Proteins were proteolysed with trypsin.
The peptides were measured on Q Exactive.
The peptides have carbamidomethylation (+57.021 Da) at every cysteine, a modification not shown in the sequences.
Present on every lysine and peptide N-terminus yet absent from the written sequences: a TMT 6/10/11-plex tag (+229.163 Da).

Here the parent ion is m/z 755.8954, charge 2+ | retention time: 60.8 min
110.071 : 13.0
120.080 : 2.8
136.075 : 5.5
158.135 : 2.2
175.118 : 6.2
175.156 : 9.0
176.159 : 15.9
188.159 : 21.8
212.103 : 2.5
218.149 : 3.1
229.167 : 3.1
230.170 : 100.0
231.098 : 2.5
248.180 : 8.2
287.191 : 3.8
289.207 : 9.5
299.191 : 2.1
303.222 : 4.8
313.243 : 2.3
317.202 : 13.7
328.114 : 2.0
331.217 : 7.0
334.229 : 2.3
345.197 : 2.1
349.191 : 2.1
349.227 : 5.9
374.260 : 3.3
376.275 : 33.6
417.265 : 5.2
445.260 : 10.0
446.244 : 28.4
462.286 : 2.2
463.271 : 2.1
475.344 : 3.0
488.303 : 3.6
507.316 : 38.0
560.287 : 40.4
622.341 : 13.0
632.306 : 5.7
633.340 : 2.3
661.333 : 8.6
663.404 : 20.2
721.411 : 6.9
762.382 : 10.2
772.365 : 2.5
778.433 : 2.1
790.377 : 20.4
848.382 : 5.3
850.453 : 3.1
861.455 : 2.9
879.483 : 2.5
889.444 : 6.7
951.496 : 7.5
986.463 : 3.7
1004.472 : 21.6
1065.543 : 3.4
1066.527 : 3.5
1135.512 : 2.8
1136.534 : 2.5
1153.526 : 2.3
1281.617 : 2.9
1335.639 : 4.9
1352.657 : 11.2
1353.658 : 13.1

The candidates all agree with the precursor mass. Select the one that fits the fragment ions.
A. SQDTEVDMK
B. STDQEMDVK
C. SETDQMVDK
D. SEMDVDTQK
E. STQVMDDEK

Answer: A

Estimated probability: 99%
Fragment ions:
  376.28 y1+ +K
  507.32 y2+ +M
  622.34 y3+ +D
  721.41 y4+ +V
  850.45 y5+ +E
  951.50 y6+ +T
  1066.53 y7+ +D
  317.20 b1+ +S
  445.26 b2+ +Q
  560.29 b3+ +D
  661.33 b4+ +T
  790.38 b5+ +E
  889.44 b6+ +V
  1004.47 b7+ +D
  1135.51 b8+ +M
  772.37 b5-H2O+
  986.46 b7-H2O+
  289.21 a1+
  417.27 a2+
  633.34 a4+
  762.38 a5+
  861.46 a6+
  231.10 int. TE
  230.17 intact tag